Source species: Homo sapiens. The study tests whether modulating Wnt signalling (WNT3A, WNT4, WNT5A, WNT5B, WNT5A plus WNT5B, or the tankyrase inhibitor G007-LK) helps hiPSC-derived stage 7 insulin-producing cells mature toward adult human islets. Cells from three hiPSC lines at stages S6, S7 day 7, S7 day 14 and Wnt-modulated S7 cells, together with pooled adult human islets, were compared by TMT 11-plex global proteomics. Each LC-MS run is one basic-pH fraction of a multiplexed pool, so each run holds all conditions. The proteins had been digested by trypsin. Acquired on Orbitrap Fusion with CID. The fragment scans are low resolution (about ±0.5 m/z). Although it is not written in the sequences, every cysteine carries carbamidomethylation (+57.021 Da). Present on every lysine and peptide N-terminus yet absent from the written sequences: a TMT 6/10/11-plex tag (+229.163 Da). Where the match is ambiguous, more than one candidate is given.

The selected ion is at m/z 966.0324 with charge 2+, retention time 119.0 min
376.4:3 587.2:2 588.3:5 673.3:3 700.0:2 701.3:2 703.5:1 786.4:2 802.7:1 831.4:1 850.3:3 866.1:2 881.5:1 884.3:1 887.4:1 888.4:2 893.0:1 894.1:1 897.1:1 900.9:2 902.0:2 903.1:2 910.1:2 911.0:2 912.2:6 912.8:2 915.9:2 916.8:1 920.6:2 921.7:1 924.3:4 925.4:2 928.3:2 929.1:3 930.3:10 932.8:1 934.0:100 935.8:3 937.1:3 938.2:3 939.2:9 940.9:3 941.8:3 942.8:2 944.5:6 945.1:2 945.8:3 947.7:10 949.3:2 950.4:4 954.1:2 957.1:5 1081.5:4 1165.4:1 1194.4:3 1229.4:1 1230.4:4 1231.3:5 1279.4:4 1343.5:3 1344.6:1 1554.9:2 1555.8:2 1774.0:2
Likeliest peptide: M[Oxidation]SSSVISYQDLVK
Confidence in the match: strong
Monoisotopic mass: 1930.0487 Da | Precursor mass error: +0.8 ppm | Share of listed intensity explained: 12% | Protein: Protein zwilch homolog (ZWILCH, Q9H900) | Taxon: Homo sapiens | Order not shown by the fragments: M1-V5, S7-Y8, Q9-D10, L11-V12
Peak assignments: {"y3": 588.3, "precursor-H2O++": 957.1, "y7": 1081.5, "b10": 1343.5, "y8": 1194.4, "y1": 376.4, "b6": 850.3, "b12": 1555.8, "b10 isotope": 1344.6, "y5": 831.4}